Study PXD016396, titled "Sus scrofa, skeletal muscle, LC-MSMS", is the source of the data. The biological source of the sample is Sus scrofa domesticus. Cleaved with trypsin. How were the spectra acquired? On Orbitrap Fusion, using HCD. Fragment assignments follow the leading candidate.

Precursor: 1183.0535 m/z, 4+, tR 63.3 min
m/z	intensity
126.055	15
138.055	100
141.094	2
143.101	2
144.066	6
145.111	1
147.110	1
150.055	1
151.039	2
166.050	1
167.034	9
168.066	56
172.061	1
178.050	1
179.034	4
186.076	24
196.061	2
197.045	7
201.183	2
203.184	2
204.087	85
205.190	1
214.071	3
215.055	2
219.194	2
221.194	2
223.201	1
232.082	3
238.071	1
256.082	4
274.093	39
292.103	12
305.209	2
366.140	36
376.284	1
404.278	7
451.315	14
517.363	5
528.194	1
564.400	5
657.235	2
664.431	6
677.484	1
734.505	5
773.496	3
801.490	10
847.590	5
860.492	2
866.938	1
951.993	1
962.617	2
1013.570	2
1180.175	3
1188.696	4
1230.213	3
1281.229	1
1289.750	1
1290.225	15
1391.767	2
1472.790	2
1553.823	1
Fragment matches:
138.055 → HexNAc fragment
144.066 → HexNAc fragment
168.066 → HexNAc-2H2O
186.076 → HexNAc-H2O
204.087 → HexNAc
305.209 → intact tag
366.140 → HexHexNAc
376.284 → a1
404.278 → b1
451.315 → y1
517.363 → b2
528.194 → Hex2HexNAc
564.400 → y2
664.431 → b3
677.484 → y3
734.505 → y4
773.496 → a4
801.490 → b4
847.590 → y5
860.492 → Y1^3+
962.617 → y6
1013.570 → b6
1188.696 → Y0^2+
1290.225 → Y1^2+
1391.767 → Y2^2+
1472.790 → Y3^2+
1553.823 → Y4^2+
Top candidate: (itraq8)-VIFHPDNSTVDIGLIK(itraq8), glycosylated (about 2353 Da of glycan, composition uncertain) 0.90
Precursor neutral mass: 4728.185 Da